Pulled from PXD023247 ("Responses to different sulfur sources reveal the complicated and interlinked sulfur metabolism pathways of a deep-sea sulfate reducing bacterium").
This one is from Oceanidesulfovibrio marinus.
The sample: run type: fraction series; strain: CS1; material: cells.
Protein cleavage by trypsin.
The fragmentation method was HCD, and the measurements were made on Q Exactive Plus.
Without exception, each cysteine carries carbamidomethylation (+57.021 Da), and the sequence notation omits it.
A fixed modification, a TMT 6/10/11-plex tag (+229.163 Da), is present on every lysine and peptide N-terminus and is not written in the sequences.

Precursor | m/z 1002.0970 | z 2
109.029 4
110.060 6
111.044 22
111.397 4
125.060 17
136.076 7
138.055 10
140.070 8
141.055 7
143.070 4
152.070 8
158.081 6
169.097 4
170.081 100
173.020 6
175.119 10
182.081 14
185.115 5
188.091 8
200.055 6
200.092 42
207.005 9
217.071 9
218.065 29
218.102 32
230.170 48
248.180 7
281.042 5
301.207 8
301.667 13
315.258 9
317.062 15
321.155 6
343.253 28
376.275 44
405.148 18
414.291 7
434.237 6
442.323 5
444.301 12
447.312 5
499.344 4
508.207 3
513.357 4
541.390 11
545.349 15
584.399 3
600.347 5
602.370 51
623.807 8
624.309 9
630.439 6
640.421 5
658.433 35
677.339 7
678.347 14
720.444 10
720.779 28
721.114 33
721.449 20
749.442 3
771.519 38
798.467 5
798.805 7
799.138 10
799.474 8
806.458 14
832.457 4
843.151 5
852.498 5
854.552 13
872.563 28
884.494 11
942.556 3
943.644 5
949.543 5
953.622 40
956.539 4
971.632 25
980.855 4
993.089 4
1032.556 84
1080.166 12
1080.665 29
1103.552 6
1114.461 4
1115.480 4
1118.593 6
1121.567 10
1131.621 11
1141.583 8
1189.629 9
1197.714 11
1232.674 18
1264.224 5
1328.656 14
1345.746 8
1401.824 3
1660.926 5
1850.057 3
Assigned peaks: tag ion = 230.170; a1 = 315.258; b1 = 343.253; y1 = 376.275; b2 = 444.301; b3 = 545.349; y3 = 602.370; a4 = 630.439; b4-H2O = 640.421; b4 = 658.433; y4 = 749.442; b5 = 771.519; y5 = 806.458; b6-H2O = 854.552; b6 = 872.563; a7 = 943.644; b7-H2O = 953.622; b7 = 971.632; p-H2O 2+ = 993.089; y7 = 1032.556; y8 = 1131.621; b9 = 1197.714; y9 = 1232.674; y10 = 1345.746; b11 = 1401.824; y13 = 1660.926
Call: ITTLITVPEGFPEK
Match confidence: 0.99
PTMs: only the fixed ones; Molecular formula: C88[13C]8H157N17[15N]2O26; Monoisotopic mass: 2002.1756 Da; Precursor error: +1.9 ppm; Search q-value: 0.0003; Protein match: Osmotically inducible protein OsmC (DQK91_04520, A0A6P1ZK12); Species: Oceanidesulfovibrio marinus; Neutral mass: 2002.179 Da; Order not fixed by the main ion series: P8-E9, P12-E13